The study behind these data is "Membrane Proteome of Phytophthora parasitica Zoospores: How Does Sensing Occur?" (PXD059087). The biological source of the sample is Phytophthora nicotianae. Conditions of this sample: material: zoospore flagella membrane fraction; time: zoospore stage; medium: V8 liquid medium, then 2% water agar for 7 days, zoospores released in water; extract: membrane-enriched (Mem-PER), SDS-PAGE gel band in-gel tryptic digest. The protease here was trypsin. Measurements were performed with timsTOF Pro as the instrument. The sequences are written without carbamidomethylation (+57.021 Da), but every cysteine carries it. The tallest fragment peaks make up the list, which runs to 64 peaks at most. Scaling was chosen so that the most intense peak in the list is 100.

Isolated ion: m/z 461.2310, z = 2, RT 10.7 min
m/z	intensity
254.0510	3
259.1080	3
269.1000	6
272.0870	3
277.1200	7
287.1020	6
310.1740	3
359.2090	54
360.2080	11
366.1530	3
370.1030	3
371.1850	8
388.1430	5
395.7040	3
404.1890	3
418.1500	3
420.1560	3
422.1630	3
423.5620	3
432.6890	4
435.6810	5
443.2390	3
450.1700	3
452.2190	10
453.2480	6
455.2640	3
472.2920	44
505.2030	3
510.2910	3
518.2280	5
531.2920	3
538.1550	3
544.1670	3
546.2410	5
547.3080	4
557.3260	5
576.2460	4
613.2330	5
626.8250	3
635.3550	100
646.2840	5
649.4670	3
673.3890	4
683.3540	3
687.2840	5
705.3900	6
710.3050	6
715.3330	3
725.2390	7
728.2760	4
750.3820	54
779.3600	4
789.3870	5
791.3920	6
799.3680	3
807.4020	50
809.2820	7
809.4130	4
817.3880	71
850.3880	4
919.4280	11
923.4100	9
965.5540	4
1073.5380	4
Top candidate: NGDYIPSR
Probability correct: 0.90
Elemental formula: C39H60N12O14; Monoisotopic mass: 920.4352 Da; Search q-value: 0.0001; Observed mass: 920.447 Da; Order taken from the database: P6-R8
Peak assignments: y3 +PSR (359.2090), y4 +I (472.2920), y5 +Y (635.3550), y6 +D (750.3820), y7 +G (807.4020), b3 +NGD (287.1020), b4 +Y (450.1700), y4-NH3 (455.2640), y7-H2O (789.3870), a3 (259.1080), p-H2O^2 (452.2190)